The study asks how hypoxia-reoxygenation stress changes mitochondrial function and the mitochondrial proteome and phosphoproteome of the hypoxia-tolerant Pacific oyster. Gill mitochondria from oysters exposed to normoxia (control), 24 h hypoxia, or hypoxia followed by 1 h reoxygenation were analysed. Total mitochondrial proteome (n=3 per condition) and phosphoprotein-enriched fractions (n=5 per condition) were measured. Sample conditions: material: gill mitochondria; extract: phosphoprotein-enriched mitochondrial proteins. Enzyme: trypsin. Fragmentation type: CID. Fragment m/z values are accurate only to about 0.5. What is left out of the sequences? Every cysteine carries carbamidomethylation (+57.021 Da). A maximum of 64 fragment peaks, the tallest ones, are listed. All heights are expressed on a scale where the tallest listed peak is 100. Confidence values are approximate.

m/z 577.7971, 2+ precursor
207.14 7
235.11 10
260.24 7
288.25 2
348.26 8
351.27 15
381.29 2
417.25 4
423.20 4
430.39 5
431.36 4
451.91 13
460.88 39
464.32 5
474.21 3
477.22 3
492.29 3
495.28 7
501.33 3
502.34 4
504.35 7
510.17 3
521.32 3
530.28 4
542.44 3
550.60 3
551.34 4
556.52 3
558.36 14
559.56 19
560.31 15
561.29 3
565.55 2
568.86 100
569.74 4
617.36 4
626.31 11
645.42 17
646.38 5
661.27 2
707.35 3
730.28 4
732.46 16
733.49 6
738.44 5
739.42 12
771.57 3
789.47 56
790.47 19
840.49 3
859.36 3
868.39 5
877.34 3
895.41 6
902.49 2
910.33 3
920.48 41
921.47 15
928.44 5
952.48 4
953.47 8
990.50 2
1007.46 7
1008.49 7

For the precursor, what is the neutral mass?
It comes to 1153.580 Da, via (m/z − 1.00728) × 2.

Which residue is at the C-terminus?
Lysine (K)

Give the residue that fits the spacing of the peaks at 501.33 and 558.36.
With a residue mass of 57.02, glycine (G) matches the gap of 57.03.

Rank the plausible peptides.
FSMGSSGAGILK (almost certain)

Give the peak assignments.
ion	m/z
a2	207.14
b2	235.11
y2	260.24
b3-H2O	348.26
b4	423.20
y4	430.39
y10-H2O²⁺	451.91
y10²⁺	460.88
b5-H2O	492.29
y5	501.33
b5	510.17
y6	558.36
p-H2O²⁺	568.86
a7	626.31
y7	645.42
y7 iso1	646.38
b8-H2O	707.35
y8	732.46
y8 iso1	733.49
y9	789.47
y9 iso1	790.47
b10-H2O	877.34
b10	895.41
y10-H2O	902.49
y10	920.48
y10 iso1	921.47
y11	1007.46
b11	1008.49

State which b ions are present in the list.
b2, b4, b5, b10 and b11.